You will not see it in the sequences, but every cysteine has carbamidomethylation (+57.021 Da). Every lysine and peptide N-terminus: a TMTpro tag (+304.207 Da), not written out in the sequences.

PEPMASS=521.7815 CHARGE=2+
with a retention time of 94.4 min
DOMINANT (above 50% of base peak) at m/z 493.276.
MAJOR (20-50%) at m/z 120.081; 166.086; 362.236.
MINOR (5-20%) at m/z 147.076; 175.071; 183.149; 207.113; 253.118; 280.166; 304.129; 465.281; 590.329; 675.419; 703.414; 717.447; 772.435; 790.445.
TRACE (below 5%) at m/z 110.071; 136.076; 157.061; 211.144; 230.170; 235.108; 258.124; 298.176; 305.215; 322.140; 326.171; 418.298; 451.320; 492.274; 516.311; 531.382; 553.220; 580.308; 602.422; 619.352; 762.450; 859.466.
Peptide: GMPLSSF
P(correct): 0.99
Modifications: only the fixed ones | Calculated monoisotopic mass: 1041.5490 Da | Error: -0.5 ppm | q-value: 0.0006 | Precursor neutral mass: 1041.548 Da | Stretches of unproven order: none
Fragment ions: {"y1 +F": 166.086, "y2 +S": 253.118, "b1 +G": 362.236, "b2 +M": 493.276, "b3 +P": 590.329, "b4 +L": 703.414, "b5 +S": 790.445, "y2-H2O": 235.108, "y3-H2O": 322.140, "b5-H2O": 772.435, "b6-H2O": 859.466, "a2": 465.281, "a4": 675.419, "a5": 762.450, "int(SS-CO)": 147.076, "int(SS-H2O)": 157.061, "int(SS)": 175.071, "int(PL-CO)": 183.149, "int(PL)": 211.144, "int(PLS-H2O)": 280.166, "int(PLS)": 298.176, "F immonium": 120.081, "intact tag": 305.215}

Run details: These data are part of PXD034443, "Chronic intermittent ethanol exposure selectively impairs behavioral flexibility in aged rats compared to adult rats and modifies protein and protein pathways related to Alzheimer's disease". Sampled organism(s): Rattus norvegicus. Sample details: material: hippocampus; time: young adult (8 weeks old at start); tmt mix: ethanol gavage and water gavage rats; fraction: 7. Peptides were produced with trypsin as the protease. MS/MS acquired on Q Exactive HF.